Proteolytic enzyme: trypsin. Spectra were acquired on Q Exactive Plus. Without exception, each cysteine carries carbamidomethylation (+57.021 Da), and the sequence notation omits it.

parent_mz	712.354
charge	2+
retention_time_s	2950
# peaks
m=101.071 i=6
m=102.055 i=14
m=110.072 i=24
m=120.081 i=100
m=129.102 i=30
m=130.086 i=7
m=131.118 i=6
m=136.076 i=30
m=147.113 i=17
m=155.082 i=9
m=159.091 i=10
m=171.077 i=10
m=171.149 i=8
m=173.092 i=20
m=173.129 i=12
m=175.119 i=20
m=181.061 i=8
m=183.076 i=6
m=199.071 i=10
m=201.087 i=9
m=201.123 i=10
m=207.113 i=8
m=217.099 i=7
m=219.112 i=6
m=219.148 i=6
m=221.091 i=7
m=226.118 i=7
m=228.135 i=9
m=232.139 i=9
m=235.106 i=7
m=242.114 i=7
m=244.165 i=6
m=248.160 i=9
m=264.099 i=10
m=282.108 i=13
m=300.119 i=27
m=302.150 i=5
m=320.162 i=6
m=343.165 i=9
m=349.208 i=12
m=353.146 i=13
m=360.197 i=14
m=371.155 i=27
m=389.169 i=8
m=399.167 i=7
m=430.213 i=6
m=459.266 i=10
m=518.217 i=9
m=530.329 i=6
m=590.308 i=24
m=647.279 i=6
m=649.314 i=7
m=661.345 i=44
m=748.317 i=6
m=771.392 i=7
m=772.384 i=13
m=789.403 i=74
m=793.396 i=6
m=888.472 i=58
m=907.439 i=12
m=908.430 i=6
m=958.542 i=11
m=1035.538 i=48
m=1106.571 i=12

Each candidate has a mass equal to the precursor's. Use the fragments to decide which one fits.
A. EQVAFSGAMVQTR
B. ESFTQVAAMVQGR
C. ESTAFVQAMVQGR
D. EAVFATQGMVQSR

C, namely ESTAFVQAMVQGR.

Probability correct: 99%
Fragment annotation: 175.12 [y1] | 232.14 [y2] | 360.20 [y3] | 459.27 [y4] | 590.31 [y5] | 661.35 [y6] | 789.40 [y7] | 888.47 [y8] | 1035.54 [y9] | 1106.57 [y10] | 389.17 [b4] | 772.38 [y7-NH3] | 199.07 [b2-H2O] | 300.12 [b3-H2O] | 371.16 [b4-H2O] | 102.06 [a1] | 155.08 [TA-H2O internal] | 173.09 [TA internal] | 219.11 [AF internal] | 228.14 [VQ internal] | 302.15 [TAF-H2O internal] | 320.16 [TAF internal] | 430.21 [VQAM internal] | 101.07 [Imm-Q] | 120.08 [Imm-F]